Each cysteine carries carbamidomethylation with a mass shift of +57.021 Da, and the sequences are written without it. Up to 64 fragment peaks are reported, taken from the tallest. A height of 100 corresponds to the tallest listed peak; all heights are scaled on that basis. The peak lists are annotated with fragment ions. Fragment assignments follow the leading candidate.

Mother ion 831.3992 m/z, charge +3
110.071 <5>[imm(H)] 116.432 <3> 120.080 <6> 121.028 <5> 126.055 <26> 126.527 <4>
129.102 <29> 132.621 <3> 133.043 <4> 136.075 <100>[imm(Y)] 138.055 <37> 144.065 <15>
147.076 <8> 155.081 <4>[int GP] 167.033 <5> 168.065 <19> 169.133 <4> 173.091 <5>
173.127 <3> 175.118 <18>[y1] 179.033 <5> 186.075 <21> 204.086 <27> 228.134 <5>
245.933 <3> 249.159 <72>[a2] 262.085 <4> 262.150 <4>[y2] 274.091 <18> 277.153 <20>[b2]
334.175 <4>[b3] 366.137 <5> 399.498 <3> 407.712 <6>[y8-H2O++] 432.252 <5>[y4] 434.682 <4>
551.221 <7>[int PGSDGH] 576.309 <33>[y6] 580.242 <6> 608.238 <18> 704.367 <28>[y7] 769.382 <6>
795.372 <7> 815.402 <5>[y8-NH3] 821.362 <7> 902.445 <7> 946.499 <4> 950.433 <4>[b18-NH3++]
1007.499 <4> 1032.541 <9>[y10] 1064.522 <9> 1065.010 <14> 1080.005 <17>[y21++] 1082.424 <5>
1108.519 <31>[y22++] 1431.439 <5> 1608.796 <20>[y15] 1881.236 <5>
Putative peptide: YLGPGSDGHPYSTQSIQQGSAVSR 90%
Modifications: none
Elemental formula: C106H162N32O38
Theoretical neutral mass: 2491.1728 Da
Mass error: +1.2 ppm
Matched intensity: 52%
Backbone bonds with an ion: 9 of 23
Organism: Homo sapiens
Observed mass: 2491.176 Da

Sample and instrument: Species: Homo sapiens. Sample conditions: material: urine; clinical group: healthy; extract: protein fraction (ultrafiltration retentate, digested); fraction: fraction 6; method: LC-MS/MS, Q Exactive. The technique used to fragment the peptides was HCD.